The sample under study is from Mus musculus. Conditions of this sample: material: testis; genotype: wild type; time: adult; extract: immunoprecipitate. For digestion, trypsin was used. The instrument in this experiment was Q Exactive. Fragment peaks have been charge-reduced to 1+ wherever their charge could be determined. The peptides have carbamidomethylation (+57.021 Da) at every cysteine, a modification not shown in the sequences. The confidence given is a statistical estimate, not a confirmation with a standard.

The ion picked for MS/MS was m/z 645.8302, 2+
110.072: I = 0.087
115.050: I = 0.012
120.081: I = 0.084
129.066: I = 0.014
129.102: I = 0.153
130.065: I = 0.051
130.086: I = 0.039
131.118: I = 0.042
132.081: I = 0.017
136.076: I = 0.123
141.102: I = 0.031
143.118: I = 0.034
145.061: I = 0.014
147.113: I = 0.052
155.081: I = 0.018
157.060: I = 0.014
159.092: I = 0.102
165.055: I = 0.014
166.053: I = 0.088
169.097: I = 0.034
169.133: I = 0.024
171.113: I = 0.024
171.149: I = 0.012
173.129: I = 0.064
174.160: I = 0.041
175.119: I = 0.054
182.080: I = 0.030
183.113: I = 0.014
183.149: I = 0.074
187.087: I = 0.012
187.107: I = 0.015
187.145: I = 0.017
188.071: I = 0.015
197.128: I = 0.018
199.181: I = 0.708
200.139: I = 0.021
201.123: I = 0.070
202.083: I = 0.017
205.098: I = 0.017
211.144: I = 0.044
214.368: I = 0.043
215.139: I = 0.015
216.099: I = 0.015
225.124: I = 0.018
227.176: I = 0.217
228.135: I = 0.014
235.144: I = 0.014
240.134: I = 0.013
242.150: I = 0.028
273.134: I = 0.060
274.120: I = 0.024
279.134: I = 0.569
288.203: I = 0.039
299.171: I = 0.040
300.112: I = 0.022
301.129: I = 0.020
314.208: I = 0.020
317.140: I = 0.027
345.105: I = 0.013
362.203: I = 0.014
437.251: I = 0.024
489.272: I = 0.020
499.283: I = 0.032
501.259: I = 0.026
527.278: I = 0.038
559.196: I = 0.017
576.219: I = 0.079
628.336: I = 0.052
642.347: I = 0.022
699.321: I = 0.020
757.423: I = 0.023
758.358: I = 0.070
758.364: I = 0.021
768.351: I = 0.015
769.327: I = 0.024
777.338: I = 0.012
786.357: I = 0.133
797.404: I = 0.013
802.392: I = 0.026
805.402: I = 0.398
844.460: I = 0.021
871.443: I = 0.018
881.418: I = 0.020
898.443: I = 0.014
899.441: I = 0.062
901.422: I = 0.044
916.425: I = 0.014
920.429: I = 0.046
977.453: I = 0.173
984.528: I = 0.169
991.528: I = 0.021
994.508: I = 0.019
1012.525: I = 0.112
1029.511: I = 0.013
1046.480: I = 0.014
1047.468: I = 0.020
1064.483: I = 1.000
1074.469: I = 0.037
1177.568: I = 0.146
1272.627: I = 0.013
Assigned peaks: 1064.483 (y9), 199.181 (a2), 279.134 (y2), 805.402 (y6), 227.176 (b2), 977.453 (y8), 984.528 (a9), 1177.568 (y10), 136.076 (immonium Y), 1012.525 (b9), 183.149 (internal PL-CO), 201.123 (internal LS), 173.129 (internal LS-CO), 899.441 (b8), 920.429 (y7), 211.144 (internal PL), 527.278 (internal CRPL), 182.080 (y1), 317.140 (internal CR), 802.392 (b7), 489.272 (y4), 314.208 (b3), 994.508 (b9-H2O), 871.443 (a8), 183.113 (internal LS-H2O), 145.061 (internal SG), 1046.480 (y9-H2O)
Top hit: ILSGDCRPLPY - 99%
Modified residues: only the fixed ones | Chemical formula: C57H91N15O17S | Calculated monoisotopic mass: 1289.6438 Da | Precursor error: +1.6 ppm | Share of listed intensity explained: 64% | Bonds covered: 9 of 10 | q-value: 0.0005 | Termini: one end was not made by the enzyme | Order not shown by the fragments: C6-R7